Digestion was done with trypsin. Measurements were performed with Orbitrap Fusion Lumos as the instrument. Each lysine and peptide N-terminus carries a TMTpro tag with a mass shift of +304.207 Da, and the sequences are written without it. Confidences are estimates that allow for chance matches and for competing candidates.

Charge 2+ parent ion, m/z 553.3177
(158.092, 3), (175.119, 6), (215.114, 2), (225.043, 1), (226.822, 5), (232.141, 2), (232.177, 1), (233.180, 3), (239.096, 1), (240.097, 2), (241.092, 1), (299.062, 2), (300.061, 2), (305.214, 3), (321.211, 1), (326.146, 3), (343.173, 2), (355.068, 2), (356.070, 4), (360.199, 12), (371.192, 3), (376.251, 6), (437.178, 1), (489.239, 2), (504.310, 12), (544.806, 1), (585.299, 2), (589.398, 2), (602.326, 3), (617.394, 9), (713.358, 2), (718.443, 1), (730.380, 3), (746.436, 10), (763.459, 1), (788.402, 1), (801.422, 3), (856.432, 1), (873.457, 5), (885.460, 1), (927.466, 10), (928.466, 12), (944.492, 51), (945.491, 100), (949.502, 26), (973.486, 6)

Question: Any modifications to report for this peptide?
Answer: No, none.

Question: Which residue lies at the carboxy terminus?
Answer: R = arginine.

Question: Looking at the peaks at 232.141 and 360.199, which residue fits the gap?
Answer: With a residue mass of 128.059, glutamine (Q) matches the gap of 128.058.

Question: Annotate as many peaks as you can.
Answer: y1 175.119 | y2 232.141 | y3 360.199 | y4 489.239 | y5 602.326 | y6 730.380 | b1 376.251 | b2 504.310 | b3 617.394 | b4 746.436 | y1-NH3 158.092 | y2-NH3 215.114 | y3-NH3 343.173 | y5-NH3 585.299 | y6-NH3 713.358 | a3 589.398 | a4 718.443 | prec-NH3++ 544.806 | internal-QLE 371.192 | whole tag 305.214

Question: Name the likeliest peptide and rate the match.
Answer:
* AQLEQGR (0.99)

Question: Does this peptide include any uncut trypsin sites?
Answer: The peptide contains none.

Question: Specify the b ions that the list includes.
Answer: b1, b2, b3 and b4.